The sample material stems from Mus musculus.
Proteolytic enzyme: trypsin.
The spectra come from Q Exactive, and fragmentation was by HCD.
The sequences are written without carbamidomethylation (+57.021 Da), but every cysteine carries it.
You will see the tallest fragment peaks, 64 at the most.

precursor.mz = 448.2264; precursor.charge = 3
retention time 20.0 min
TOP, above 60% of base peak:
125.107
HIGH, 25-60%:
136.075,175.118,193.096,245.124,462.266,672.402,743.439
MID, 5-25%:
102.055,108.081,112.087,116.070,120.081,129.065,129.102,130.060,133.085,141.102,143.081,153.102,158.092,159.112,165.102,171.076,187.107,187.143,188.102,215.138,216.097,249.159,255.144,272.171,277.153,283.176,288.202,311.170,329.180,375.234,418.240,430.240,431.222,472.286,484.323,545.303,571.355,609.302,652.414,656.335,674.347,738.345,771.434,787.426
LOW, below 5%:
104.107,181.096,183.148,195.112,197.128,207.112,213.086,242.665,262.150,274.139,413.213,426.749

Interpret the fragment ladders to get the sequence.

With m/z 448.2264 and charge 3+, the precursor has a neutral mass of 1341.657 Da.

y series | from C-terminus | start H2O + H+ (19.018):
y1 175.118: +156.100 = R
y2 288.202: +113.084 = L/I
y3 375.234: +87.032 = S
y4 462.266: +87.032 = S
y5 609.302: +147.036 = M(+15.99)
y6 738.345: +129.043 = E
Step from the last y ion to MH+: 604.32 = an unread stretch

b series | from N-terminus | start H+ (1.007):
b2 216.097: +215.090 = a mass that would fit N + T, or Q + S
b3 329.180: +113.083 = L/I

Given the precursor mass, the b ion at 329.180 and the y ion at 738.345 break bonds that are 276.15 apart: a mass that would fit L/I + Y

Putting the steps together: <215.090>L<276.15>EM[Oxidation]SSLR. This is not a full sequence. Each L may be isoleucine.

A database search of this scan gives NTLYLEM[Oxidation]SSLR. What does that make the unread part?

The gap of 215.090 is NT, calculated 215.091.
The gap of 276.15 is YL, calculated 276.147.
Whole peptide: calculated 1341.660 Da, measured 1341.657.

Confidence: 99%
Fragment matches: y1 175.118, immonium Y 136.075, y4 462.266, y5-CH4SO 545.303, y1-NH3 158.092, y3 375.234, y6-CH4SO 674.347, immonium E 102.055, a2 188.102, b3-H2O 311.170, b2 216.097, y2 288.202, b3 329.180, y7-CH4SO 787.426, y5 609.302, immonium R-NH3 112.087, y6 738.345